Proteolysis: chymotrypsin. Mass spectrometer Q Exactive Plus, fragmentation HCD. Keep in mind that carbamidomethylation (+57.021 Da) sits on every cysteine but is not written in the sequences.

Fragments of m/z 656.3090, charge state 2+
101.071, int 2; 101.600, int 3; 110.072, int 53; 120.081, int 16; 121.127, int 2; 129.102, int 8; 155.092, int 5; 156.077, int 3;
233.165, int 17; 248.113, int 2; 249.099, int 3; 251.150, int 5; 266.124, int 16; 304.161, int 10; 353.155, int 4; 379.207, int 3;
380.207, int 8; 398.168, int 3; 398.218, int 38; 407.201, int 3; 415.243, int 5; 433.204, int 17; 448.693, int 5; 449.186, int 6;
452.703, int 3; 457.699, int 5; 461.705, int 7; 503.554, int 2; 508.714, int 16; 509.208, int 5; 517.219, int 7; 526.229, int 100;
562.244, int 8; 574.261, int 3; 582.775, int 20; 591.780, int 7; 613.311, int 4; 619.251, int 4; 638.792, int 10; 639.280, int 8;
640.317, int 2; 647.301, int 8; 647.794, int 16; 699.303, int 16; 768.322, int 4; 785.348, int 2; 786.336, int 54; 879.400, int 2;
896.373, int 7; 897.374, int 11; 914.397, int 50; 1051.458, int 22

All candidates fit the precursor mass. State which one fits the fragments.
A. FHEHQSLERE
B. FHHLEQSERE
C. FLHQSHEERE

Result: C, FLHQSHEERE.

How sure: 99%
Marked peaks:
304.161 y2
433.204 y3
562.244 y4
699.303 y5
786.336 y6
914.397 y7
457.699 y7(2+)
1051.458 y8
526.229 y8(2+)
398.218 b3
613.311 b5
879.400 b7
582.775 b9(2+)
768.322 y6-H2O
896.373 y7-H2O
897.374 y7-NH3
448.693 y7-H2O(2+)
449.186 y7-NH3(2+)
517.219 y8-H2O(2+)
380.207 b3-H2O
574.261 b9-NH3(2+)
233.165 a2
647.301 prec-H2O(2+)
647.794 prec-NH3(2+)
251.150 int(LH)
266.124 int(HQ)
353.155 int(HQS)
379.207 int(LHQ)
101.071 Q immonium
110.072 H immonium
120.081 F immonium